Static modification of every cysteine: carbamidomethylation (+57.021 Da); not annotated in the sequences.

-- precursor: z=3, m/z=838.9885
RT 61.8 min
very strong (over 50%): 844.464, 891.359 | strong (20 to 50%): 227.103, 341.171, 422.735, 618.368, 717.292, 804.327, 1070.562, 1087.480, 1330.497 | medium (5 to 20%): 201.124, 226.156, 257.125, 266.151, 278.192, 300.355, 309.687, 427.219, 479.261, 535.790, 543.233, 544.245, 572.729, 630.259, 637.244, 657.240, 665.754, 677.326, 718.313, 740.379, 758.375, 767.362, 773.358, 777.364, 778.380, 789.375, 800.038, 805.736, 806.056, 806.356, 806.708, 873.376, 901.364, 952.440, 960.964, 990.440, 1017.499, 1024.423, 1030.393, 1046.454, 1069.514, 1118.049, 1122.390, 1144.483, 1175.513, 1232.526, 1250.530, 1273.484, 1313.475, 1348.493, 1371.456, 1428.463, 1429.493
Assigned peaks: 891.36 y8; 804.33 y7; 341.17 y2; 1087.48 y10; 717.29 y6; 1330.50 b12-H3PO4; 1144.48 y11; 630.26 y5; 544.25 y10 2+; 1273.48 b11-H3PO4; 990.44 y9; 1030.39 b19 2+; 1428.46 b12; 572.73 b10-H3PO4 2+; 637.24 b11-H3PO4 2+; 479.26 b4; 665.75 b12-H3PO4 2+; 201.12 a2; 543.23 y4; 677.33 b6-H3PO4; 1371.46 b11
Putative peptide: DLLHS(+79.97)EGS(+79.97)ENEGPVSSSSSDCR(+6.02) (0.99)
Elemental formula: C85[13C]6H147N29O48P2S
Matched intensity: 46%
Protein: Serine/threonine-protein phosphatase 4 regulatory subunit 2 (PPP4R2, Q9NY27)
Protein positions: 357-378
Neutral mass: 2513.944 Da
Order not fixed by the main ion series: D1-H4, S5-E11, C21-R22

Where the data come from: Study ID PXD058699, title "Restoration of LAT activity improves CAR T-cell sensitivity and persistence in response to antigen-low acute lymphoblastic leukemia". This one is from Homo sapiens. Conditions of this sample: strain: Jurkat (CD22BBz CAR clone) co-incubated with NALM6; material: cells; time: 15 min co-incubation; extract: phosphopeptides (TiO2 and Fe-NTA enrichment); fraction: high pH fraction 6. The proteins underwent trypsin digestion. Spectra were recorded on Q Exactive HF-X using HCD fragmentation.